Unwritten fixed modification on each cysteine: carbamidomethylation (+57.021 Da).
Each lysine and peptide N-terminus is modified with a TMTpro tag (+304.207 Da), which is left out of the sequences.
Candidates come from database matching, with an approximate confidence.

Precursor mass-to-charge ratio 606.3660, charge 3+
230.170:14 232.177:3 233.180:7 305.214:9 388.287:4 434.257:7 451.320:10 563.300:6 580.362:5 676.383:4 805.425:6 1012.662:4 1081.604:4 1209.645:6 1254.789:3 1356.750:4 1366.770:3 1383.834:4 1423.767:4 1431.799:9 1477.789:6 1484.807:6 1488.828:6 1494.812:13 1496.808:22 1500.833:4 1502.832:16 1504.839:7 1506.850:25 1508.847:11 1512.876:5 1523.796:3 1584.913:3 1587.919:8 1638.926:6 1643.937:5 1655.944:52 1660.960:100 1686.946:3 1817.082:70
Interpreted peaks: 305.214 -> tag ion, 434.257 -> b1+, 451.320 -> y1+, 563.300 -> b2+, 580.362 -> y2+, 676.383 -> b3+, 805.425 -> b4+, 1012.662 -> y3+, 1254.789 -> y5+, 1366.770 -> b6+, 1383.834 -> y6+, 1817.082 -> precursor+
Assignment: EELEKEK, medium or EEIEKEK, very low
Neutral mass: 1816.076 Da

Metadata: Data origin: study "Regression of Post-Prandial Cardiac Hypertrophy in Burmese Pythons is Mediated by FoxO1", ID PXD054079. Species of origin: Python bivittatus. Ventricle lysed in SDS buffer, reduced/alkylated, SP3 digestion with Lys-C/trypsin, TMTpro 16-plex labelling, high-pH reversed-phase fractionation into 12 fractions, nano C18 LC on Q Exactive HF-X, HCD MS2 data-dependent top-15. The protease here was trypsin. These spectra were measured on Q Exactive HF-X. Processing: isotope clusters collapsed and converted to charge 1; other peaks left as measured.